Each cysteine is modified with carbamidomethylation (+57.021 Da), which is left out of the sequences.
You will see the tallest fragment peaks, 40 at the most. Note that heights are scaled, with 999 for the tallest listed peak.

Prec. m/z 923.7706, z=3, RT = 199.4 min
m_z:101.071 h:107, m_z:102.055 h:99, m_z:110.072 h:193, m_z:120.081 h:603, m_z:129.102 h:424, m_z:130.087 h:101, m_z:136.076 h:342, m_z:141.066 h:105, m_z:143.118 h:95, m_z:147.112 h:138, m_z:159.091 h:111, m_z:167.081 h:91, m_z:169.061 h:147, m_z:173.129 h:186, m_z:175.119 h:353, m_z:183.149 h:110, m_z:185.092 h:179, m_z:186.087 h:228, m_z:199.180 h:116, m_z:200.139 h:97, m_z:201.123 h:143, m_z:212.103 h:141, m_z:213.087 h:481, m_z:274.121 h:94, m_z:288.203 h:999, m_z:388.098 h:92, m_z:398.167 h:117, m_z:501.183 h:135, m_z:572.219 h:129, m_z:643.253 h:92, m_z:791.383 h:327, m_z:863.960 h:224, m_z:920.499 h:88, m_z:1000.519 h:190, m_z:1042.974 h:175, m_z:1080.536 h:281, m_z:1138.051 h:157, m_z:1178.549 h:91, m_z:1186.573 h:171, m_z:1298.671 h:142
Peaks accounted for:
288.20	y2
120.08	imm F
213.09	PD internal
175.12	y1
136.08	imm Y
1080.54	y18^2
186.09	b2
863.96	y15^2
1000.52	y17^2
173.13	LS-CO internal
185.09	PD-CO internal
1186.57	y20^2
1138.05	y19^2
169.06	b2-NH3
201.12	LS internal
212.10	NP internal
398.17	b4
102.06	imm E
274.12	CL internal
920.50	y16^2
Plausible peptides:
#1 ANPDPN(deam)CCLGVFGLSLYTTERDLR (fairly confident)
PTMs: deamidation on N6
Monoisotopic mass: 2768.2898 Da
Mass error: +0.1 ppm
Bonds covered: 9 of 23
From protein: Transformer-2 protein homolog beta (TRA2B, P62995)
Position in protein: 112-135
Taxon: Homo sapiens
Neutral mass: 2768.290 Da

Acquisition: Sample source (organism): Homo sapiens. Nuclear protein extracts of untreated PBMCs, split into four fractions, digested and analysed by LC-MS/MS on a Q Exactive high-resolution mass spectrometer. The peptides come from proteins digested with trypsin. Frag. method: HCD.